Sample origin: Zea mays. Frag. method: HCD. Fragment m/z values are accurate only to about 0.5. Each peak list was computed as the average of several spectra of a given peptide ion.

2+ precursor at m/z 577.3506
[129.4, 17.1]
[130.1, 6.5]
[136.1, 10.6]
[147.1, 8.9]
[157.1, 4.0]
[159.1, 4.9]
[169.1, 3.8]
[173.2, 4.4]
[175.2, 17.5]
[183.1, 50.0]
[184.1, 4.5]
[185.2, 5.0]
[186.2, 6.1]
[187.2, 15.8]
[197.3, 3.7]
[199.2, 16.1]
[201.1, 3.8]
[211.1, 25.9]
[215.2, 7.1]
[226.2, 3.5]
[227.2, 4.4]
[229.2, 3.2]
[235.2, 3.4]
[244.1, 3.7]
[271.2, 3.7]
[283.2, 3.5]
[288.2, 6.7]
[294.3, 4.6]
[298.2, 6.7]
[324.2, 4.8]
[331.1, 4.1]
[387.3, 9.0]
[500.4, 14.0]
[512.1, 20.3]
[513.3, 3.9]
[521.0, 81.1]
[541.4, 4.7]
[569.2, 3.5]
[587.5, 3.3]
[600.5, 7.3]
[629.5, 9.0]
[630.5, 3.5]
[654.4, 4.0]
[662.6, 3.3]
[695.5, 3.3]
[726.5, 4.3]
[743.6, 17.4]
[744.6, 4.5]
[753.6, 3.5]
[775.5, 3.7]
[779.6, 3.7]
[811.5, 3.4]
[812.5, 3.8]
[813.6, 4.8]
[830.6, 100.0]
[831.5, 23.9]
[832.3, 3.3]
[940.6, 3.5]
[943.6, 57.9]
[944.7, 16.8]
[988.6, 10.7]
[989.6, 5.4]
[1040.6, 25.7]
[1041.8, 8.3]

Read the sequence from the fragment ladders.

With a charge of 2+, the precursor at m/z 577.3506 amounts to 1152.687 Da as a neutral molecule.

Reading from the C-terminal end, the y series starts at water plus a proton (19.018):
y1 175.2: +156.2 = R
y2 288.2: +113.0 = L/I
y3 387.3: +99.1 = V
y4 500.4: +113.1 = L/I
y5 629.5: +129.1 = E
y6 743.6: +114.1 = N
y7 830.6: +87.0 = S
y8 943.6: +113.0 = L/I
y9 1040.6: +97.0 = P
What remains between the final y ion and the whole peptide (MH+)? 113.1 = L/I

For the b series, read from the N-terminus and start from a proton (1.007):
b2 211.1: +210.1 = perhaps L/I + P (order unknown)
b3 324.2: +113.1 = L/I
b? 654.4: +330.2 = a stretch of undetermined residues

The peptide that matches is IPLSNEIVLR, with a calculated mass of 1152.687 Da. The steps do not tell L from I, so the letters chosen there are not shown by the ladders.

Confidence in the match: firm, 99%
Peak labels: y(7) = 830.6 | y(9)++ = 521.0 | y(8) = 943.6 | a(2) = 183.1 | b(2) = 211.1 | y(9) = 1040.6 | y(7) 13C = 831.5 | y(1) = 175.2 | y(6) = 743.6 | y(8) 13C = 944.7 | y(4) = 500.4 | y(5) = 629.5 | y(3) = 387.3 | y(9) 13C = 1041.8 | y(2) = 288.2 | b(3) = 324.2 | y(7)-NH3 = 813.6 | y(6) 13C = 744.6 | y(6)-NH3 = 726.5 | y(1)-H2O = 157.1 | b(6) = 654.4 | y(7)-H2O = 812.5 | y(2)-NH3 = 271.2 | y(5) 13C = 630.5